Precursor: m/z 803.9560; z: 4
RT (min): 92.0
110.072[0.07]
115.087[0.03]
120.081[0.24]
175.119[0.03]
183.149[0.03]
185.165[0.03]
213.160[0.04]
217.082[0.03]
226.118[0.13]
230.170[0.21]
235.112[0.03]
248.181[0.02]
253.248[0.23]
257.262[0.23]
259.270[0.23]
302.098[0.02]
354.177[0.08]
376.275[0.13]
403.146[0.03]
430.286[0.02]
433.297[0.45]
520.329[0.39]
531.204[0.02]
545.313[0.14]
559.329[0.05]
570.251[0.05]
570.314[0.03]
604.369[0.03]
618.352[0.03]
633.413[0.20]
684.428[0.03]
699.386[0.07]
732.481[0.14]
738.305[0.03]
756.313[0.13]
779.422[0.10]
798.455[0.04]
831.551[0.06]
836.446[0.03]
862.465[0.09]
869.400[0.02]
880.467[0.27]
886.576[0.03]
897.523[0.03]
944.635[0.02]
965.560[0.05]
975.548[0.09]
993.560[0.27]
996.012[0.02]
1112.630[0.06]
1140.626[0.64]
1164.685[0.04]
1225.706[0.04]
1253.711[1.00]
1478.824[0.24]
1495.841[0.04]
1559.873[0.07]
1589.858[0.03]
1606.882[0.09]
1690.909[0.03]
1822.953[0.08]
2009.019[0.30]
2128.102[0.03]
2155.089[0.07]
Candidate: [TMT6plex]-SK[Succinyl]PHTIFLPQQTDADFILVVLSGK[TMT6plex]
P(correct): 90%
Modified residues: a TMT 6/10/11-plex tag on the N-terminus, succinylation on K2 and a TMT 6/10/11-plex tag on K24; Molecular formula: C143[13C]8H240N32[15N]2O42; Monoisotopic mass: 3211.7898 Da; Explained intensity: 78%; Bonds covered: 17 of 23; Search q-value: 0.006; Neutral mass: 3211.795 Da; Residues the ladder does not order: S1-K2, P3-H4, P9-Q10, T12-D13, A14-D15, F16-I17
Assigned peaks: 110.07 immonium H | 120.08 immonium F | 185.17 int(LV-CO) | 213.16 int(LV) | 217.08 int(TD) | 226.12 int(PQ) | 230.17 tag ion | 302.10 int(DAD) | 354.18 int(PQQ) | 376.28 y1 | 403.15 int(TDAD) | 433.30 y2 | 520.33 y3 | 545.31 b2 | 570.25 int(PQQTD) | 618.35 b8-H2O^2 | 633.41 y4 | 732.48 y5 | 779.42 b4 | 831.55 y6 | 862.47 b5-H2O | 880.47 b5 | 944.64 y7 | 965.56 a6 | 975.55 b6-H2O | 993.56 b6 | 996.01 b15-H2O^2 | 1112.63 a7 | 1140.63 b7 | 1225.71 a8 | 1253.71 b8 | 1478.82 b10 | 1589.86 b11-NH3 | 1606.88 b11 | 1690.91 b12-NH3 | 1822.95 b13 | 2009.02 b15

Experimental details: Biological source: Lathyrus oleraceus subsp. oleraceus. Conditions of this sample: material: seed protein isolate. The proteins had been digested by trypsin. The data come from Q Exactive.